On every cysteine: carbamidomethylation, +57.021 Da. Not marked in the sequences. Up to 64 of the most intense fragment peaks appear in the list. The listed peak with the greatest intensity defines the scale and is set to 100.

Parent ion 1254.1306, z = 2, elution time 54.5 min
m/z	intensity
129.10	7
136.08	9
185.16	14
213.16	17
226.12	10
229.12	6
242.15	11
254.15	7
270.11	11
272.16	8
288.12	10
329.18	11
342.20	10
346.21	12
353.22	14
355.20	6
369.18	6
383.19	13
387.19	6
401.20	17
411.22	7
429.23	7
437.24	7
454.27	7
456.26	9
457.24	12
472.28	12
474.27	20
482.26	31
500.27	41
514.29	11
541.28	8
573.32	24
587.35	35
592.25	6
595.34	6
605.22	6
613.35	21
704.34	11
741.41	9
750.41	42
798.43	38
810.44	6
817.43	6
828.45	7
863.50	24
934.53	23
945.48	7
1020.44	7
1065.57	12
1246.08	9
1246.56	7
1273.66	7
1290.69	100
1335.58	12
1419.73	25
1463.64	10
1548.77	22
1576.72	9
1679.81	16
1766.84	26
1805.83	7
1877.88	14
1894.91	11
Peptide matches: {"LVESAIQSMEEPQMALYLQQAK": 0.99}
Chemical formula: C109H179N27O36S2 | Theoretical neutral mass: 2506.2447 Da | Precursor mass error: +0.8 ppm | From protein: Tripartite motif-containing protein 54 (TRIM54, Q9BYV2) | Protein positions: 263-284 | Protein's organism: Homo sapiens | Precursor neutral mass: 2506.247 Da | Order taken from the database: L1-V2, P12-Q13, Q20-K22
What each peak is: 129.10: y1-H2O, 136.08: immonium Y, 185.16: a2, 213.16: b2, 226.12: internal PQ, 229.12: internal VE, 242.15: internal IQ, 254.15: internal SAI-H2O, 270.11: internal ESA-H2O, 272.16: internal SAI, 288.12: internal ESA, 329.18: y3-NH3, 342.20: b3, 346.21: y3, 387.19: internal VESA, 401.20: internal ESAI, 411.22: b4-H2O, 429.23: b4, 456.26: y4-H2O, 457.24: y4-NH3, 472.28: a5, 474.27: y4, 482.26: b5-H2O, 500.27: b5, 541.28: internal PQMAL, 587.35: y5, 595.34: b6-H2O, 613.35: b6, 704.34: internal PQMALY, 741.41: b7, 750.41: y6, 810.44: b8-H2O, 828.45: b8, 863.50: y7, 934.53: y8, 1065.57: y9, 1273.66: y11-NH3, 1290.69: y11, 1419.73: y12, 1548.77: y13, 1679.81: y14, 1766.84: y15, 1877.88: y16-NH3, 1894.91: y16
Looks chimeric with: KMESDLTQLQSEVEEAVQECR [z=2] - 592.25: y4, 1020.44: y8, 1335.58: y11, 1463.64: y12, 1576.72: y13, 1805.83: y15

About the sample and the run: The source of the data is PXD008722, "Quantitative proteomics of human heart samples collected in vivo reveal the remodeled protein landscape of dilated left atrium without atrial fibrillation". Sample organism: Homo sapiens. Protein cleavage by trypsin. Data were collected with HCD fragmentation on Q Exactive.